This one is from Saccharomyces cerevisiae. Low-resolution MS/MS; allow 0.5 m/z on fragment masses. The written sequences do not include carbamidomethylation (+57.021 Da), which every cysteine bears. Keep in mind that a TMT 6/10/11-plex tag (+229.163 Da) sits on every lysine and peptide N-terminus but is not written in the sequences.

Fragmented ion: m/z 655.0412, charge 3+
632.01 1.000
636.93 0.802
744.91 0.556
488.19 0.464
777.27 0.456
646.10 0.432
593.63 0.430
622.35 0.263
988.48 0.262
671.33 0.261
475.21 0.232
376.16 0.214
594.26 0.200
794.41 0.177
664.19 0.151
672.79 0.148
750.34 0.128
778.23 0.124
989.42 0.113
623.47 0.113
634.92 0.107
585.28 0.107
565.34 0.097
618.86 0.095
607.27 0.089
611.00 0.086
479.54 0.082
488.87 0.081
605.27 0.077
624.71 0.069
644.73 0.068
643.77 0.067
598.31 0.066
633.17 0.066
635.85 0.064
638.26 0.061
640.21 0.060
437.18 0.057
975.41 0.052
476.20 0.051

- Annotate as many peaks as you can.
  376.16 -> y1 or a2, 475.21 -> y2, 476.20 -> y2 M+1, 488.19 -> y6^2, 593.63 -> y8^2, 598.31 -> b9-H2O^2, 605.27 -> y3-NH3, 607.27 -> b9^2, 622.35 -> y3, 623.47 -> y3 M+1, 664.19 -> b4, 671.33 -> b10^2, 744.91 -> b11^2, 750.34 -> y4, 777.27 -> b5, 778.23 -> b5 M+1, 794.41 -> b12^2, 975.41 -> y6, 988.48 -> b7, 989.42 -> b7 M+1

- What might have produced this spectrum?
  SSLM[Oxidation]IPNPQQFVK (near certain)

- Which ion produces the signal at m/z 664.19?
  At m/z 664.19 the ion is b4, which denotes the first 4 residues (SSLM), charge 1+.